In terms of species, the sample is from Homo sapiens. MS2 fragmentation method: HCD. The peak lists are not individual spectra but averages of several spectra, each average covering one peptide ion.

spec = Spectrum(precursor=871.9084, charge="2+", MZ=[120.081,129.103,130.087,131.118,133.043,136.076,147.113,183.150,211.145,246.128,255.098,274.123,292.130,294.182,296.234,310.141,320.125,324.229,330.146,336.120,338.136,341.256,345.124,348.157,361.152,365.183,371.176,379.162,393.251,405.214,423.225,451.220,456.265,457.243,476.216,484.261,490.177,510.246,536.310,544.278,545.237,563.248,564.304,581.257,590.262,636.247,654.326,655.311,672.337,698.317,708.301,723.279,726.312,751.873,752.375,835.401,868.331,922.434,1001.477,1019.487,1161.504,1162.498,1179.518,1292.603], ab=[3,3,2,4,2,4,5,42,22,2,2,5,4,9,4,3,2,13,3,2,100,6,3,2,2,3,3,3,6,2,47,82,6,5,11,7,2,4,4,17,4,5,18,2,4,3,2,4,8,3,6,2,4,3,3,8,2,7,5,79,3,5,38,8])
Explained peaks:
- 147.113: y1 +K
- 294.182: y2 +F
- 457.243: y3 +Y
- 544.278: y4 +S
- 672.337: y5 +Q
- 835.401: y6 +Y
- 922.434: y7 +S
- 1019.487: y8 +P
- 510.246: y8(2+)
- 1179.518: y9 +C(+57.02)
- 590.262: y9(2+)
- 1292.603: y10 +L
- 751.873: y12(2+) +PL
- 338.136: b3 +Q(-17.03)EP
- 451.220: b4 +L
- 564.304: b5 +L
- 129.103: y1-H2O
- 130.087: y1-NH3
- 654.326: y5-H2O
- 655.311: y5-NH3
- 1001.477: y8-H2O
- 1161.504: y9-H2O
- 1162.498: y9-NH3
- 581.257: y9-H2O(2+)
- 320.125: b3-H2O
- 310.141: a3
- 423.225: a4
- 536.310: a5
- 183.150: internal PL-CO
- 211.145: internal PL
- 246.128: internal LC(+57.02)-CO
- 274.123: internal LC(+57.02)
- 292.130: internal YQ
- 324.229: internal PLL
- 330.146: internal PSY-H2O
- 345.124: internal C(+57.02)PS
- 348.157: internal PSY
- 361.152: internal SYQ-H2O
- 371.176: internal LC(+57.02)P
- 379.162: internal SYQ
- 476.216: internal PSYQ
- 484.261: internal PLLC(+57.02)
- 563.248: internal PSYQS
- 726.312: internal PSYQSY
- 120.081: immonium F
- 133.043: immonium C(cam)
- 136.076: immonium Y
- 752.375: y12(2+) M+1
Proposed peptide: Q(-17.03)EPLLC(+57.02)PSYQSYFK (prob. 99%)
Matched intensity: 92%
Stretches of unproven order: Q1-E2